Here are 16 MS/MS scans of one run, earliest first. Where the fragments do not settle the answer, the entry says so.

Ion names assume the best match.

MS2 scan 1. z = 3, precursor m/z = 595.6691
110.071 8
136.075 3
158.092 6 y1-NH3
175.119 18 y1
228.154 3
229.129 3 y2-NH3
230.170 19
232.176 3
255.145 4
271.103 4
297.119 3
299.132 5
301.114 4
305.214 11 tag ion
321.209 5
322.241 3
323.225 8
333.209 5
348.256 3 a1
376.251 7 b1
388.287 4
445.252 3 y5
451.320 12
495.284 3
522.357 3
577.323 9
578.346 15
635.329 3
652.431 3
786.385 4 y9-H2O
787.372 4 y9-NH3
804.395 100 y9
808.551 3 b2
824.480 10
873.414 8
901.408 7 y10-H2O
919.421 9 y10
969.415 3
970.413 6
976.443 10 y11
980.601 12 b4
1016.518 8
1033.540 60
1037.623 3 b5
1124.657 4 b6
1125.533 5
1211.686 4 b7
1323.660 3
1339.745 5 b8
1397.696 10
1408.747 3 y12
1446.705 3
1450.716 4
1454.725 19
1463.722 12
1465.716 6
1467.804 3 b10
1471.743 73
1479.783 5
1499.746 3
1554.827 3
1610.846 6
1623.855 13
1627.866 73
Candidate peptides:
1. (+304.21)-AK(+304.21)GN(+0.98)GSSQAGAAR isolated at M+1 - 50%

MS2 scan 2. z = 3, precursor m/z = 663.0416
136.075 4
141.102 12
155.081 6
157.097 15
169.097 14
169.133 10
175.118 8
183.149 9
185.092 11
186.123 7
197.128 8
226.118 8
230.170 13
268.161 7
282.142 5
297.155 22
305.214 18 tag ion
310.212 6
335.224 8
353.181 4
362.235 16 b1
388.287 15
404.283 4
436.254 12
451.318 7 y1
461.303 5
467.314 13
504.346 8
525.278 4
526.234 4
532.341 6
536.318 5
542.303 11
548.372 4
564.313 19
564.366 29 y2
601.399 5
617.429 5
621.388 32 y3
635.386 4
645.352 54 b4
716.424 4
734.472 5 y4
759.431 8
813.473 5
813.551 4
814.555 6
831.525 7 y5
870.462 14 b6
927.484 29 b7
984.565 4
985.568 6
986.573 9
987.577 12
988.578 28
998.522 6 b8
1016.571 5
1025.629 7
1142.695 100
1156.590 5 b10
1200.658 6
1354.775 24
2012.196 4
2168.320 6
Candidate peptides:
1. (+304.21)-GP(+15.99)P(+15.99)GPQGATGPLGP(+15.99)K(+304.21) - 75%

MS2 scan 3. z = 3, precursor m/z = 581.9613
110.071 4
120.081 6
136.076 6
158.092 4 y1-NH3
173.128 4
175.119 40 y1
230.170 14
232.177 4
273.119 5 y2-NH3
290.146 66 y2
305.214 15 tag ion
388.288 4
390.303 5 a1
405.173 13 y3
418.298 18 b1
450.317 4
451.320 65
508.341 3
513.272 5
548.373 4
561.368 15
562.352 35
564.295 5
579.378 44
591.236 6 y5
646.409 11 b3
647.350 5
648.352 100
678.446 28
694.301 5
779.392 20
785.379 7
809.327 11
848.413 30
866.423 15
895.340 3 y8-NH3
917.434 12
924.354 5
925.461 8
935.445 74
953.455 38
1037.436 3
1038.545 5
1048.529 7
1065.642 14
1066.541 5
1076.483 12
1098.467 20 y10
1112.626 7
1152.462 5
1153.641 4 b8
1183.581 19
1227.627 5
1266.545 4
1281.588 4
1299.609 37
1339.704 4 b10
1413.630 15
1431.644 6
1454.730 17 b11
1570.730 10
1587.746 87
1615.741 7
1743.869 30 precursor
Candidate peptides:
1. (+304.21)-ILDSVGIEADDDR with a sodium ion in place of a proton (+21.982 Da) (unlocalised) - 90%

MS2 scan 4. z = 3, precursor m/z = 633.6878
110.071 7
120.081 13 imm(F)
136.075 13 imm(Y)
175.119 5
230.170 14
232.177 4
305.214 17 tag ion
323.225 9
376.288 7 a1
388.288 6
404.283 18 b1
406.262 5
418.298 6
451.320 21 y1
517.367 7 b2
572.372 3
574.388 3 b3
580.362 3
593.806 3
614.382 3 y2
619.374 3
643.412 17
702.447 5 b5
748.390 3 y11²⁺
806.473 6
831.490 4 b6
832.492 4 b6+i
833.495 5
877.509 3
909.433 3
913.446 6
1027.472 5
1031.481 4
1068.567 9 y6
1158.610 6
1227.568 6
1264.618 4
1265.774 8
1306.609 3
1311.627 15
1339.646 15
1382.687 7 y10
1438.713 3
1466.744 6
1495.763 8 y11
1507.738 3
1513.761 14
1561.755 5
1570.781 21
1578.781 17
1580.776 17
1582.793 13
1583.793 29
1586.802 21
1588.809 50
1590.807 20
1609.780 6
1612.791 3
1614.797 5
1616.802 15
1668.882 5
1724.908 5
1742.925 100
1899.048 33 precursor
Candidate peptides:
1. (+304.21)-VIGAGEFGEVYK(+304.21) with a sodium ion in place of a proton (+21.982 Da); the site is not settled - 90%

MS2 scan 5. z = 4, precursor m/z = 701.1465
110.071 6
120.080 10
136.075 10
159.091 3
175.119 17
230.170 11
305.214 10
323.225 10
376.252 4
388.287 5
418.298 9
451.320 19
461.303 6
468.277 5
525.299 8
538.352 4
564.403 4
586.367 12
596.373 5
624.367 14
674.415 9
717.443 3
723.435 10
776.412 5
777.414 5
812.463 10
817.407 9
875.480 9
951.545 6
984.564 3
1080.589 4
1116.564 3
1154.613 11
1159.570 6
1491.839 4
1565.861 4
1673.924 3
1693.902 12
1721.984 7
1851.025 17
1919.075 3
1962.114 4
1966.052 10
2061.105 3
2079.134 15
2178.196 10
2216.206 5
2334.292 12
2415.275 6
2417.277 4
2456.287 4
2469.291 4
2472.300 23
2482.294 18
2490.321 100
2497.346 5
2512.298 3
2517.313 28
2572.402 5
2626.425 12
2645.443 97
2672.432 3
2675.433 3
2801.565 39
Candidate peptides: not identified

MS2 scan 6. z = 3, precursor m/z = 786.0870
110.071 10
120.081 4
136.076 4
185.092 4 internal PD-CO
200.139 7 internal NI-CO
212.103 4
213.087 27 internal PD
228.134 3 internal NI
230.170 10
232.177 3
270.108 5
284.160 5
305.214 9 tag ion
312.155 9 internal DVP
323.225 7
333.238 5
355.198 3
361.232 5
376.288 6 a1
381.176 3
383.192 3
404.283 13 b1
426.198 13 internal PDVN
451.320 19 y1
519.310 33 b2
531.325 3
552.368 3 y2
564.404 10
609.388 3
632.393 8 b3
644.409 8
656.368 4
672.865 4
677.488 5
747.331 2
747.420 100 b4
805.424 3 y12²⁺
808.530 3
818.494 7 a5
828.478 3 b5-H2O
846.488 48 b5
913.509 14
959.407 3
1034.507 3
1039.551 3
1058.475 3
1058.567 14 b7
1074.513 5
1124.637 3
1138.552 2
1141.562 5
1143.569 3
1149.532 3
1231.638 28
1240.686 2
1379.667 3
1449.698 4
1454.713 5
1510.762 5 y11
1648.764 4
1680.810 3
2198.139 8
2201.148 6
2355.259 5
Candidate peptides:
1. (+304.21)-VDIDVPDVNIEGPDTK(+304.21) with a sodium ion in place of a proton (+21.982 Da); the site is not settled - 90%

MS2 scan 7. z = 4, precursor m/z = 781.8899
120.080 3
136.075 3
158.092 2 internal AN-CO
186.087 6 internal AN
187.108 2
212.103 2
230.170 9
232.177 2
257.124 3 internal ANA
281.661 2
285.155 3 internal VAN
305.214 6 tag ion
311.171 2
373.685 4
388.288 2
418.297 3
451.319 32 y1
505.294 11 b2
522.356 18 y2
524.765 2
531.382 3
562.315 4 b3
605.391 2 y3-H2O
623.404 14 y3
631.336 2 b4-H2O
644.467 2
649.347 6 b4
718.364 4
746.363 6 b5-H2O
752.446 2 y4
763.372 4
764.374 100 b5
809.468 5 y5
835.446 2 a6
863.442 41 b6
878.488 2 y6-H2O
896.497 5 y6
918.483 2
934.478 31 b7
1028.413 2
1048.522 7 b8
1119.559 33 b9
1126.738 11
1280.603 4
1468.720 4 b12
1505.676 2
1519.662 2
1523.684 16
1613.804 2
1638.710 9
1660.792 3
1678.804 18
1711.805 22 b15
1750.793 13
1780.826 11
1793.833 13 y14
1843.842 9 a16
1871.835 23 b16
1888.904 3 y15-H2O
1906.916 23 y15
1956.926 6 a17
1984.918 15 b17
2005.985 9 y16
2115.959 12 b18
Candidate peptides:
1. (+304.21)-AEGSDVANAVLDGADC(+57.02)IMLSGETAK(+304.21), carrying a sodium ion in place of a proton (+21.982 Da) at an undetermined site - 90%

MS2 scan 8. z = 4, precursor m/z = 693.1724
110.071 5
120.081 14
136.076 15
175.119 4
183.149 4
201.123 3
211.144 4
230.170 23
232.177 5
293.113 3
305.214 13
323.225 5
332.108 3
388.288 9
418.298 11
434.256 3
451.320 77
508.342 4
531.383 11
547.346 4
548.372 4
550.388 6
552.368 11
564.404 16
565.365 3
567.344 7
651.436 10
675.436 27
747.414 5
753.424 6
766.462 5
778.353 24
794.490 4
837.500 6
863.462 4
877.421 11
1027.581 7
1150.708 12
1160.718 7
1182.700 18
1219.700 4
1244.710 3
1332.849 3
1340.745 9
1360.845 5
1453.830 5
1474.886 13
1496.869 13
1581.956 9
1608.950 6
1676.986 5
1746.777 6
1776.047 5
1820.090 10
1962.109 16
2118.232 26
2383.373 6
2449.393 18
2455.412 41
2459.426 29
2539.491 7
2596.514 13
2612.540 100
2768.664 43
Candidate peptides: not identified

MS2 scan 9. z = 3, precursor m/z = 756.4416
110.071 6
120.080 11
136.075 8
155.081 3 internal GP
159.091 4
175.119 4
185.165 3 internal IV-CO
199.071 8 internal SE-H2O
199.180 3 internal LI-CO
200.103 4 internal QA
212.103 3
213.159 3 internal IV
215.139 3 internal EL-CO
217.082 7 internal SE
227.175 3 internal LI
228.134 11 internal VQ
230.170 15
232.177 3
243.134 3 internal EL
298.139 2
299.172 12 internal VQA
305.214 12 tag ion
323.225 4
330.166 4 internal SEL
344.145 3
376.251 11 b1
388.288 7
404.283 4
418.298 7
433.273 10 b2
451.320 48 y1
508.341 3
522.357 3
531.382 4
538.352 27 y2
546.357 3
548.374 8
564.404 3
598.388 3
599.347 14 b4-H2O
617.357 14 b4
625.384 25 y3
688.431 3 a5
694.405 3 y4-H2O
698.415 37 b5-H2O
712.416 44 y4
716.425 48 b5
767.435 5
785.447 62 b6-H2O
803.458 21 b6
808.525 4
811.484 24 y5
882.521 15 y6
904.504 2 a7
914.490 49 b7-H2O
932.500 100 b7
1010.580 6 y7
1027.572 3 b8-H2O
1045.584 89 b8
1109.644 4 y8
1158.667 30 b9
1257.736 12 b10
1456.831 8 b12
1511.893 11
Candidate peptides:
1. (+304.21)-AGPSVSELIVQAVSSSK(+304.21) - 99%
Modifications: a TMTpro tag on the N-terminus and a TMTpro tag on K17
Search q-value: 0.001

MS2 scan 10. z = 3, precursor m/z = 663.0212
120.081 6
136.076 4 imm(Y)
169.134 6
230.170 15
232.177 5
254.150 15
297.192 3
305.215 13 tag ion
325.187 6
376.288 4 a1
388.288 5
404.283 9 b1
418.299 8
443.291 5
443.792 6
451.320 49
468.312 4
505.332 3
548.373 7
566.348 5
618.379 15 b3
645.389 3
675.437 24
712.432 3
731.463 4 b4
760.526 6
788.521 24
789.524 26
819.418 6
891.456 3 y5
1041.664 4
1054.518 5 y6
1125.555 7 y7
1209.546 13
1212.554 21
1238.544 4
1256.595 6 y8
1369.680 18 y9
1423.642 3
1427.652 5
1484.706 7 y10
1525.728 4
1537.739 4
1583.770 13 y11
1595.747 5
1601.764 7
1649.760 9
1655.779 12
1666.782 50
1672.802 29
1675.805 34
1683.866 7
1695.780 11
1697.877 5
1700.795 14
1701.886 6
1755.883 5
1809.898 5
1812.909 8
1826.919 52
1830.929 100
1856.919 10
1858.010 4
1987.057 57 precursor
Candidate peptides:
1. (+304.21)-VVDLMAYMASK(+304.21)E with a sodium ion in place of a proton (+21.982 Da); the site is not settled - 40%

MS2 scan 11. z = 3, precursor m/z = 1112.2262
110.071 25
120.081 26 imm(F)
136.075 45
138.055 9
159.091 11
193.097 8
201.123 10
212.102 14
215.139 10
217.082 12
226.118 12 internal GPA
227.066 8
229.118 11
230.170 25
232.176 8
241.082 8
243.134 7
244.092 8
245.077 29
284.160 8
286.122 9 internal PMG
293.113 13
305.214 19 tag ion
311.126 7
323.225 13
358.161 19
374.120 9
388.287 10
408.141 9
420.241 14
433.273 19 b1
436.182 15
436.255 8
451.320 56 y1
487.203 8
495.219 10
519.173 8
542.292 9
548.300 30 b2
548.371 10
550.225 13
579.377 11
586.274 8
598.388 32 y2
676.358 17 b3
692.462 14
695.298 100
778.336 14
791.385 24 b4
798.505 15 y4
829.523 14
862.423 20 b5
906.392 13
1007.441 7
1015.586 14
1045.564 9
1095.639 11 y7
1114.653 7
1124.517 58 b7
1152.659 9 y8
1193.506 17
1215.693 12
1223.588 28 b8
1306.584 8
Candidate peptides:
1. (+304.21)-QN(+0.98)QDAFDVIITDSSDPMGPAESLFK(+304.21) - 98%
Modifications: a TMTpro tag on the N-terminus, deamidation on N2 and a TMTpro tag on K25
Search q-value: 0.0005

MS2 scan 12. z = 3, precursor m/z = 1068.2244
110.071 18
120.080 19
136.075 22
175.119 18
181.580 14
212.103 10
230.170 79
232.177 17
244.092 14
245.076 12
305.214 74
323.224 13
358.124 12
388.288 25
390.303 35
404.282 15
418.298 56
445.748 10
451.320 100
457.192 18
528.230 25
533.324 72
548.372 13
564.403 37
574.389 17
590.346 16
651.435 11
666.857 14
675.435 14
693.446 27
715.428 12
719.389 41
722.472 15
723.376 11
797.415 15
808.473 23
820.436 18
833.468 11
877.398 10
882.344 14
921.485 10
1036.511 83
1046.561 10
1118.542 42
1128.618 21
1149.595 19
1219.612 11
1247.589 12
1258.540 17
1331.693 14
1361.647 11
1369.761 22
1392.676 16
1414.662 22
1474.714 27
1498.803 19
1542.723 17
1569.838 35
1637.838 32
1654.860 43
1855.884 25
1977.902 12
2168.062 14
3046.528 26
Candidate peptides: unidentified

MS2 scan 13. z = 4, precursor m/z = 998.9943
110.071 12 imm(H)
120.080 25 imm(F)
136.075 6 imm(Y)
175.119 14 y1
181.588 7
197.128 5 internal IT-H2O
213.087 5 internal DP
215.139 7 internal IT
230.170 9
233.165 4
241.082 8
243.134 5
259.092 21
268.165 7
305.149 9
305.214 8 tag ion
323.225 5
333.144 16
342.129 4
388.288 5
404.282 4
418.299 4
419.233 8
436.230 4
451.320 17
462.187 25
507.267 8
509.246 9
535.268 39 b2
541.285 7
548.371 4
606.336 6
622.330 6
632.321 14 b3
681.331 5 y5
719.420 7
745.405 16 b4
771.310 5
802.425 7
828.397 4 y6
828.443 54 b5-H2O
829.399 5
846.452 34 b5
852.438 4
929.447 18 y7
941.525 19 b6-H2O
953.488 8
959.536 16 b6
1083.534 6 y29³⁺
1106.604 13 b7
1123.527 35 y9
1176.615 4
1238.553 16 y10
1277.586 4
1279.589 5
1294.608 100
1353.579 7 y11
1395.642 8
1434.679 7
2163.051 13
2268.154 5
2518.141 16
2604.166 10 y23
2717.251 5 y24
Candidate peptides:
1. (+304.21)-DDPITLFVALSPQGTAQGELFLDDGHTFNYQTR with a sodium ion in place of a proton (+21.982 Da) (unlocalised) - 40%

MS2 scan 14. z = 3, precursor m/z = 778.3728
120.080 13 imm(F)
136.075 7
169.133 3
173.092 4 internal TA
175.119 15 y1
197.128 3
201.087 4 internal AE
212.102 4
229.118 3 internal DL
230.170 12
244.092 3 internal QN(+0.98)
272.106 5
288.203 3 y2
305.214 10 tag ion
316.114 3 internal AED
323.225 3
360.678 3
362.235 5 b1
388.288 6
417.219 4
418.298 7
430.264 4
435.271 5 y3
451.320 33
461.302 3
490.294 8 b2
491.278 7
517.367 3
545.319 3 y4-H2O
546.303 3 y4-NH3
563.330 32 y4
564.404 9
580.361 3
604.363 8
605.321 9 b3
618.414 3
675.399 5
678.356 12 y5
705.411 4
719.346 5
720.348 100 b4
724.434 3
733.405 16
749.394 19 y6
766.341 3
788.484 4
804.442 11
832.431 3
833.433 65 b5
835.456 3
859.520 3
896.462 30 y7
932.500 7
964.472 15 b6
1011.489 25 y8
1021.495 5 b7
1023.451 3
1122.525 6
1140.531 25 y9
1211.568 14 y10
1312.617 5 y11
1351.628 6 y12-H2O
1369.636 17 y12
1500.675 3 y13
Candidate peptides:
1. (+304.21)-GQN(+0.98)DLMGTAEDFADQFLR - 90%
2. (+304.21)-GQ(+0.98)NDLMGTAEDFADQFLR - 5%
The site of the modification is ambiguous.
Modifications: a TMTpro tag on the N-terminus and deamidation on N3
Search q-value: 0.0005

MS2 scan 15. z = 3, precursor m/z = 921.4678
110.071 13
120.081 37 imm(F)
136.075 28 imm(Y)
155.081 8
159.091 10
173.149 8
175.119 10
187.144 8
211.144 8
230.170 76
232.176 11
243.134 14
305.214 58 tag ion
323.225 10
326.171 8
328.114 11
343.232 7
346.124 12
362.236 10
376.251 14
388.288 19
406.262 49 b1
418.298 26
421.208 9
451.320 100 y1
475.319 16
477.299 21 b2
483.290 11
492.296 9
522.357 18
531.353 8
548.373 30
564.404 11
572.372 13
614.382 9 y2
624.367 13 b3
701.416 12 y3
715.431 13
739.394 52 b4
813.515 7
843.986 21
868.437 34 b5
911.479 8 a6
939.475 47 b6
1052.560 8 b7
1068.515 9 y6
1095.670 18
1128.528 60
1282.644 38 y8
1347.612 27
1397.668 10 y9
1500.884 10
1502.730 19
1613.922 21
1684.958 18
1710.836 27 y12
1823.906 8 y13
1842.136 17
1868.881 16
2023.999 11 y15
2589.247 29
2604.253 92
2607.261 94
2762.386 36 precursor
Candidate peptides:
1. (+304.21)-TAFDEAIAELDTLSEESYK(+304.21) with a sodium ion in place of a proton (+21.982 Da); the site is not settled - 90%

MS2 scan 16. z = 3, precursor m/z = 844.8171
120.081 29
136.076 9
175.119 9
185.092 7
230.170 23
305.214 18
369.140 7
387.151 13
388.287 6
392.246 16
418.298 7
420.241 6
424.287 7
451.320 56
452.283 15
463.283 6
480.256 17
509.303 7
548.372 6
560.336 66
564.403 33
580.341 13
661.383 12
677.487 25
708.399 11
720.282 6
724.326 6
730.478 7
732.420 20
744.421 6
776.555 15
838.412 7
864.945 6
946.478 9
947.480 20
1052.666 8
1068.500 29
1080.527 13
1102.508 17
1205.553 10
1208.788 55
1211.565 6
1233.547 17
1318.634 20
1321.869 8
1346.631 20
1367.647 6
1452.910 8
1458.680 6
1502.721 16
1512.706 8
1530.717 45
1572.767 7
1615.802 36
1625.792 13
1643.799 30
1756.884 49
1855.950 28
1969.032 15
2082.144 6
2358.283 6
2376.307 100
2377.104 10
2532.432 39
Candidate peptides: unidentified

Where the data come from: Source species: Mus musculus. Peptides were generated by digestion with trypsin. Mass spectrometer used: Orbitrap Fusion Lumos.